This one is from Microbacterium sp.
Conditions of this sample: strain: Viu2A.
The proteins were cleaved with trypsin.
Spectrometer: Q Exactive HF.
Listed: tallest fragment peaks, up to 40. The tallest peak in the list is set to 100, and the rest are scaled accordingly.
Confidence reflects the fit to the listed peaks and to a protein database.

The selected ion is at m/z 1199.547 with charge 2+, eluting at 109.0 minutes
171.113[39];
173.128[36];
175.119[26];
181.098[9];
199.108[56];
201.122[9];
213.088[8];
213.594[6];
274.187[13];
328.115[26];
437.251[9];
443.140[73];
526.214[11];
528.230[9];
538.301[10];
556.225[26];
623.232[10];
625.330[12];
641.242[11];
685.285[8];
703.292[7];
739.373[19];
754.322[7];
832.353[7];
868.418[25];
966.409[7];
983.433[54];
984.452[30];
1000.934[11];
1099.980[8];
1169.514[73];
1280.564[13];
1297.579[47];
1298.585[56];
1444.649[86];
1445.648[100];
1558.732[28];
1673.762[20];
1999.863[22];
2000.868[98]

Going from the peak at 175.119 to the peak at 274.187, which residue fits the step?
Measured gap 99.068 versus residue mass 99.068: a match to valine (V).

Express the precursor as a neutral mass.
(m/z − 1.00728) × 2 = 2397.079 Da.

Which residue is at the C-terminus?
R, arginine.

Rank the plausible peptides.
SLPTPDDDIFQWDENSTYVR (confidence 99%)

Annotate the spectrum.
171.113 internal PT-CO, 173.128 a2, 175.119 y1, 181.098 internal PT-H2O, 199.108 internal PT, 201.122 b2, 213.088 internal PD, 274.187 y2, 328.115 internal PDD, 437.251 y3, 443.140 internal PDDD, 526.214 internal PTPDD, 538.301 y4, 556.225 internal PDDDI, 625.330 y5, 641.242 internal PTPDDD, 703.292 internal PDDDIF, 739.373 y6, 868.418 y7, 966.409 y8-NH3, 983.433 y8, 1169.514 y9, 1280.564 y10-NH3, 1297.579 y10, 1298.585 y10 M+1, 1444.649 y11, 1445.648 y11 M+1, 1999.863 y16

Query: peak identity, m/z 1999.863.
The annotation at m/z 1999.863 is y16, which stands for the last 16 residues (PDDDIFQWDENSTYVR), charge 1+.

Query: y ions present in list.
y1, y2, y3, y4, y5, y6, y7, y8, y9, y10, y11 and y16.

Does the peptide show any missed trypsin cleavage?
Zero.

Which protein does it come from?
Aconitate hydratase (NMQ05_08455, A0ACD4BBD4, Microbacterium maritypicum), residues 675 to 694 (shared; other genes: 2).